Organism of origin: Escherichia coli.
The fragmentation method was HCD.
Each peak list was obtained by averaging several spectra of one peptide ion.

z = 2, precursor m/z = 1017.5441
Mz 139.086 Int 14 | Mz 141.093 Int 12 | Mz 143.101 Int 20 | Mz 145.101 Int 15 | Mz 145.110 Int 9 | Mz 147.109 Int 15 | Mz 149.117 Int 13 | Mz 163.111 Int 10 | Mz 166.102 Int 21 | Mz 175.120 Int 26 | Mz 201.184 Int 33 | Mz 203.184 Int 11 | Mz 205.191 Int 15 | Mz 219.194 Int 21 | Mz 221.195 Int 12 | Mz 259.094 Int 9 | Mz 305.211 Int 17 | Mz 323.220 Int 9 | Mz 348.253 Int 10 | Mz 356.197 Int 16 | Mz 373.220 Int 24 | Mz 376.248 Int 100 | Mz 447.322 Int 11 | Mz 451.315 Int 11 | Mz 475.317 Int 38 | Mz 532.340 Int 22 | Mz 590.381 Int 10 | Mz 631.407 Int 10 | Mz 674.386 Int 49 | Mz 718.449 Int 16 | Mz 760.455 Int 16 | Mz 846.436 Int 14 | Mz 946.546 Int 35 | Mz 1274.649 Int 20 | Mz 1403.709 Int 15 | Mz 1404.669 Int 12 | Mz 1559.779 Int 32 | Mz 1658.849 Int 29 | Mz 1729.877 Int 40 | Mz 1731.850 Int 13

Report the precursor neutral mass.
That works out to 2033.074 Da: (m/z − 1.00728) × 2.

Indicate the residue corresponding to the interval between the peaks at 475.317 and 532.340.
Spacing 57.023 -> glycine (G), residue mass 57.021.

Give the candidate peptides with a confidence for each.
[iTRAQ8plex]-AVGVEWLEGDSTIPTR
Match probability: 0.99

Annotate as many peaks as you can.
175.120 -> y1; 305.211 -> intact tag; 348.253 -> a1; 356.197 -> y3-NH3; 373.220 -> y3; 376.248 -> b1; 447.322 -> a2; 475.317 -> b2; 532.340 -> b3; 631.407 -> b4; 674.386 -> y6; 760.455 -> b5; 846.436 -> y8; 946.546 -> b6; 1274.649 -> y11; 1403.709 -> y12; 1559.779 -> y14; 1658.849 -> y15